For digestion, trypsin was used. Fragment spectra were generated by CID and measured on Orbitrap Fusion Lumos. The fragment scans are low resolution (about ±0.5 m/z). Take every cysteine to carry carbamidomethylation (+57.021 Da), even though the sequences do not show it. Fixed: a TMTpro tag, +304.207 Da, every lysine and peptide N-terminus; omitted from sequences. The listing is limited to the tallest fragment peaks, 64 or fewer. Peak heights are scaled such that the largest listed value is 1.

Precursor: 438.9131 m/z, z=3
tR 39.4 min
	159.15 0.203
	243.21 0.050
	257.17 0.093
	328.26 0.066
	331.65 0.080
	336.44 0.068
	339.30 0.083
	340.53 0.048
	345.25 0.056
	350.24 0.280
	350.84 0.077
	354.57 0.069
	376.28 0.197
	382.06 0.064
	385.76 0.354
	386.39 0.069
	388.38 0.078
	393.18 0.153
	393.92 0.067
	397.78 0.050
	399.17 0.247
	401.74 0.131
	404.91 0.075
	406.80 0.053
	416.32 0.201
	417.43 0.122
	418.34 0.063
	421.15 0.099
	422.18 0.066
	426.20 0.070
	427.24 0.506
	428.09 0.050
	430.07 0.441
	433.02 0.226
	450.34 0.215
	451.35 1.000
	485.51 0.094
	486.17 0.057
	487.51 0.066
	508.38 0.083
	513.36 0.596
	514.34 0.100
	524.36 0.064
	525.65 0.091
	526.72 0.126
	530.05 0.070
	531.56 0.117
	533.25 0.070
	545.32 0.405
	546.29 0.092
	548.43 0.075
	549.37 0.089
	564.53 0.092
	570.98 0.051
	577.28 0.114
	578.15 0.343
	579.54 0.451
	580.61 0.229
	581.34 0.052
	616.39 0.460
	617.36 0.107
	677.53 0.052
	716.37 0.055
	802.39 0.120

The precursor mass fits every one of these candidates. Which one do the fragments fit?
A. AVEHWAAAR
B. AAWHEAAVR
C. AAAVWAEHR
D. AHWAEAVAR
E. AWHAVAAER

D fits best.

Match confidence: 0.99
Peak labels: Imm-W = 159.15; b2(2+) = 257.17; y3-17 = 328.26; y3 = 345.25; b3(2+) = 350.24; b1 = 376.28; b4(2+) = 385.76; y7(2+) = 401.74; y4 = 416.32; p-18(3+) = 433.02; b5(2+) = 450.34; b2 = 513.36; b2+i = 514.34; y5 = 545.32; y5+i = 546.29; b8(2+) = 570.98; y6 = 616.39; y6+i = 617.36; y7 = 802.39